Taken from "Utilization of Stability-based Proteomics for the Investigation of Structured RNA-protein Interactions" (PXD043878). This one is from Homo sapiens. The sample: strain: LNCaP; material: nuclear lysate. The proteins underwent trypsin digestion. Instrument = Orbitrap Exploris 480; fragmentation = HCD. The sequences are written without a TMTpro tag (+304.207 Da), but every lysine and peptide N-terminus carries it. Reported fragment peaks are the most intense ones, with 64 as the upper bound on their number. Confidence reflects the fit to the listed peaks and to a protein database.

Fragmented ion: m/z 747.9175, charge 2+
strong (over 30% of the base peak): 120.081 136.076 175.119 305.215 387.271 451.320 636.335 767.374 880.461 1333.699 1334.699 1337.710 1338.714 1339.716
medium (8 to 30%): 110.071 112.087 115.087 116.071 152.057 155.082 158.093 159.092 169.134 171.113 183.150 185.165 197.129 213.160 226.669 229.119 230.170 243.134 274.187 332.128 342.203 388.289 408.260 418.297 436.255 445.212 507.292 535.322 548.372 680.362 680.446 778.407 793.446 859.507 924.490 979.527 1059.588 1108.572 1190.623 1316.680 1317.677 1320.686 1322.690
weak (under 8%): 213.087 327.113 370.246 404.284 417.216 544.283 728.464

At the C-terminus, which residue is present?
The residue is arginine (R).

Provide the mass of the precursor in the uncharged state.
Computed: 1493.820 Da. Method: (m/z − 1.00728) × 2.

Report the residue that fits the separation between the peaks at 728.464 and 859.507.
The two peaks differ by 131.043; this matches methionine (M), residue mass 131.040.

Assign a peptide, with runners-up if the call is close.
MAEMLVELVR
Estimated probability: 99%

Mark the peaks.
175.119 (y1 +R) | 274.187 (y2 +V) | 387.271 (y3 +L) | 728.464 (y6 +LVE) | 859.507 (y7 +M) | 1059.588 (y9 +AE) | 436.255 (b1 +M) | 507.292 (b2 +A) | 636.335 (b3 +E) | 767.374 (b4 +M) | 880.461 (b5 +L) | 979.527 (b6 +V) | 1108.572 (b7 +E) | 158.093 (y1-NH3) | 370.246 (y3-NH3) | 408.260 (a1) | 332.128 (AEM internal) | 342.203 (LVE internal) | 445.212 (AEML internal) | 112.087 (imm(R-NH3)) | 305.215 (tag ion)